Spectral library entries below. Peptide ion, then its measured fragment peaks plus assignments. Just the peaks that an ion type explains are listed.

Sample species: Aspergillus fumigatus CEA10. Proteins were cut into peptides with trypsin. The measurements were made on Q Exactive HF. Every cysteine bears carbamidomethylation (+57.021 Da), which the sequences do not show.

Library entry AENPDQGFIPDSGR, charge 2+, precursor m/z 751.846
1188.58 (24) <y11>
976.47 (20) <y9>
848.43 (35) <y8>
791.40 (15) <y7>
644.34 (25) <y6>
531.25 (100) <y5>
319.17 (34) <y3>
201.09 (28) <b2>
175.12 (18) <y1>
Confidence: secure